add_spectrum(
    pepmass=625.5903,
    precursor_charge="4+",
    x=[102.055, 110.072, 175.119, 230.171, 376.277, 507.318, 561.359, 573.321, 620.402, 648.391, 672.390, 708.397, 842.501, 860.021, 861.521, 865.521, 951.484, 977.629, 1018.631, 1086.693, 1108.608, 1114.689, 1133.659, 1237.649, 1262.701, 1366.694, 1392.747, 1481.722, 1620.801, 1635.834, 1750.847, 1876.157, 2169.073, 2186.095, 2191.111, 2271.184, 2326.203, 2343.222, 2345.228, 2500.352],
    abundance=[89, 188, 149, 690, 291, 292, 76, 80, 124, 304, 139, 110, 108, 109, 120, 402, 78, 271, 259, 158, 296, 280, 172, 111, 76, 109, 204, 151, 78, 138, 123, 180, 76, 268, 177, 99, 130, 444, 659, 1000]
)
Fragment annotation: {"376.277": "y1+", "507.318": "y2+", "620.402": "y3+", "1018.631": "y6+", "1133.659": "y7+", "1262.701": "y8+", "865.521": "b3+", "1108.608": "b5+", "1237.649": "b6+", "1366.694": "b7+", "1481.722": "b8+", "1620.801": "b9-NH3+", "102.055": "imm. E", "230.171": "whole tag"}
Assignment: [+229.1629]-YK[+229.1629]DQDEEDRELIMK[+229.1629], probability 0.99
Modified residues: a TMT 6/10/11-plex tag on the N-terminus, a TMT 6/10/11-plex tag on K2 and a TMT 6/10/11-plex tag on K14; Error: +1.0 ppm; Share of listed intensity explained: 36%; Backbone bonds with an ion: 8 of 13; From protein: Ribosome quality control complex subunit NEMF (NEMF, O60524); Protein's organism: Homo sapiens; Order taken from the database: Y1-D3, Q4-D5, R9-L11

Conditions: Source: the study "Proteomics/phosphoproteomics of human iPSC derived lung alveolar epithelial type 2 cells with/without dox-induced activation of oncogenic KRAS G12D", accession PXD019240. Sample: Homo sapiens. Recorded for this sample: strain: iPSC line with NKX2-1 GFP and SFTPC tdTomato reporters; material: iPSC-derived alveolar epithelial type 2 cells; genotype: doxycycline-inducible KRAS G12D in AAVS1; extract: whole proteome; tmt mix: doxycycline vs vehicle. Protease for the digest: trypsin. Analysis was carried out on Q Exactive HF-X. The peak lists were processed by MaxQuant, which moves fragments of known charge to their 1+ m/z.